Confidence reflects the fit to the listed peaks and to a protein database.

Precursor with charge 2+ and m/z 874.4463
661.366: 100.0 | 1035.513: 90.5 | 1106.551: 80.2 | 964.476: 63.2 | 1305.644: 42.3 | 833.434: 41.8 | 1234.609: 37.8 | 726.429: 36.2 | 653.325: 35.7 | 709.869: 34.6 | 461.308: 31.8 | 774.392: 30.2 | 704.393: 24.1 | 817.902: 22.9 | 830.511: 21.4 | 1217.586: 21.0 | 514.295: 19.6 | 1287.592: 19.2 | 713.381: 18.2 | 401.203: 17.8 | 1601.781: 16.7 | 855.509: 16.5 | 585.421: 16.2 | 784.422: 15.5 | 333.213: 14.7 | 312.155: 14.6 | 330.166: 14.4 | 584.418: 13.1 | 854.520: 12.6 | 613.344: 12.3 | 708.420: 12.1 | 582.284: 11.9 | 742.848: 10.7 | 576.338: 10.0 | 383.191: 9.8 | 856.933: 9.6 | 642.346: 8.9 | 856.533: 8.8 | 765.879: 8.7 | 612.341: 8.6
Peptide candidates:
1. ISEIAQAAMEQDKSVK - firm
PTMs: none
Calculated monoisotopic mass: 1746.8822 Da
Matched intensity: 70%
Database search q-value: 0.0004
Residues the ladder does not order: S14-V15
Fragment matches: 1035.513 = y9, 1106.551 = y10, 964.476 = y8, 1305.644 = y12, 833.434 = y7, 1234.609 = y11, 653.325 = y12^2, 709.869 = y13^2, 461.308 = y4, 774.392 = y14^2, 704.393 = y6, 817.902 = y15^2, 1217.586 = y11-NH3, 1287.592 = b12, 713.381 = b7, 401.203 = int SEIA, 1601.781 = b15, 784.422 = b8, 333.213 = y3, 312.155 = b3-H2O, 330.166 = b3, 742.848 = b14-H2O^2, 576.338 = y5, 642.346 = b6, 765.879 = y14-NH3^2

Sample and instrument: Protein digestion was performed with trypsin. The fragmentation method was CID, and the measurements were made on LTQ Orbitrap Velos.